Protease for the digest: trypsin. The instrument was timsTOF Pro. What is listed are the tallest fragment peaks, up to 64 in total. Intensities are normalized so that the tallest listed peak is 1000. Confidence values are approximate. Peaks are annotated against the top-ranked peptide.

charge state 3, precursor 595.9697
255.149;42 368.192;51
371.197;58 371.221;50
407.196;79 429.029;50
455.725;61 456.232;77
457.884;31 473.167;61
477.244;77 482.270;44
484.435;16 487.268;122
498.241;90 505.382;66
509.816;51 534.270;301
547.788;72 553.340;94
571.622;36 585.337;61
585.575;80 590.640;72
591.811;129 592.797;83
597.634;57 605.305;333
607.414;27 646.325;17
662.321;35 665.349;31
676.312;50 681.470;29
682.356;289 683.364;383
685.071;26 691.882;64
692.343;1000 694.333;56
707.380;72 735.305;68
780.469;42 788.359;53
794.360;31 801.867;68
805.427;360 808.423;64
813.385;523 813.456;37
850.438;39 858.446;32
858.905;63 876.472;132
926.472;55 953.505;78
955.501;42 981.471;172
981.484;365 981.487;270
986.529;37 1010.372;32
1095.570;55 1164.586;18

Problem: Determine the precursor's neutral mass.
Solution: 1784.887 Da, calculated as (m/z − 1.00728) × 3.

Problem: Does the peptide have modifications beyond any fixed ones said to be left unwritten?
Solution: No, none to report.

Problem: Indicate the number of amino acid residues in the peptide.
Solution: 16 residues in total.

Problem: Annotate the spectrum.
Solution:
| m/z | ion |
|---|---|
| 534.270 | y4 |
| 605.305 | y5 |
| 692.343 | y6 |
| 805.427 | y7 |
| 876.472 | y8 |
| 487.268 | y9^2 |
| 682.356 | b6 |
| 813.385 | b7 |
| 407.196 | b7^2 |
| 455.725 | b8^2 |
| 981.484 | b9 |
| 547.788 | b10^2 |
| 683.364 | b13^2 |
| 858.446 | y8-H2O |
| 955.501 | y9-H2O |
| 1164.586 | b11-NH3 |
| 553.340 | internal-PALSAL |

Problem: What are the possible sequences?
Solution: LARPEDMPALSALMDR (99%)

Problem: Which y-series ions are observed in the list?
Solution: y4, y5, y6, y7, y8 and y9.

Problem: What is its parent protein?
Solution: Acetyltransferase (CCNA_01147, A0A0H3C785), residues 13 to 28.

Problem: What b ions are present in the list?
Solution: b6, b7, b8, b9, b10 and b13.

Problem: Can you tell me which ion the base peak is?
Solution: At m/z 692.343: y6, corresponding to the last 6 residues (SALMDR), charge 1+.